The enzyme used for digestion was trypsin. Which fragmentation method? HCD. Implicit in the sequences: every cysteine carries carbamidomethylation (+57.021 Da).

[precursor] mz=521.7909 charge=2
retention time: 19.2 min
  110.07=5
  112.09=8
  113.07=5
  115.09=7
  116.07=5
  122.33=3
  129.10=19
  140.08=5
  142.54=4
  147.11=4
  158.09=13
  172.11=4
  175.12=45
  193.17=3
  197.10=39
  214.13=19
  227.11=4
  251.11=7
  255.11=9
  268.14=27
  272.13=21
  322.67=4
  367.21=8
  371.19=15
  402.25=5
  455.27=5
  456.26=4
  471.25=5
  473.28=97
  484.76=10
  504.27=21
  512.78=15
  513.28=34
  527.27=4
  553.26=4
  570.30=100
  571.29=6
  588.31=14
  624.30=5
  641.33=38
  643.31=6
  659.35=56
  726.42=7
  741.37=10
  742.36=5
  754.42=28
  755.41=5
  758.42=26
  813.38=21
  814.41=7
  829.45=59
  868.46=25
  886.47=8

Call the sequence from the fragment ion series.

Precursor m/z 521.7909 at 2+ works out to 1041.567 Da neutral mass.

y ladder, read from the C-terminal end, beginning with water plus a proton (19.018):
y1 175.12: +156.10 = R
y3 402.25: +227.13 = a gap that may be A + R, or L/I + N, or Q + V (this step gives no order)
y4 473.28: +71.03 = A
y5 588.31: +115.03 = D
y6 659.35: +71.04 = A
y7 758.42: +99.07 = V
y8 829.45: +71.03 = A
Delta mass, final y ion to intact peptide (MH+): 213.12 = a gap that may be G + R, or N + V (this step gives no order)

b ladder from the N-terminus, baseline proton = 1.007:
b2 214.13: +213.12 = a gap that may be G + R, or N + V (this step gives no order)
b ion 455.27: +241.14 = a gap that may be L/I + Q (this step gives no order)
b ion 570.30: +115.03 = D
b ion 641.33: +71.03 = A
b ion 754.42: +113.09 = L/I
b ion 868.46: +114.04 = N
Whole peptide (MH+, less water) minus the last b ion: 156.10 = R

These singly charged ions give only part of the sequence: <213.12>AVADALNR. Leu and Ile weigh the same, so both are written L.

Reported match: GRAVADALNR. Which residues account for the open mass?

Gap 213.12 -> GR (213.123)
The peptide's calculated mass is 1041.568 Da.

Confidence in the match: almost certain, 99%
Annotation: {"immonium R-NH3": 112.09, "y1-NH3": 158.09, "y1": 175.12, "b2-NH3": 197.10, "b2": 214.13, "b3-NH3": 268.14, "y2-NH3": 272.13, "b4-NH3": 367.21, "int ADAL": 371.19, "y3": 402.25, "b5": 455.27, "y4-NH3": 456.26, "y4": 473.28, "y9-NH3²⁺": 484.76, "precursor-H2O²⁺": 512.78, "precursor-NH3²⁺": 513.28, "b6": 570.30, "y5": 588.31, "b7": 641.33, "y6": 659.35, "a8": 726.42, "b8": 754.42, "y7": 758.42, "y8": 829.45, "b9": 868.46}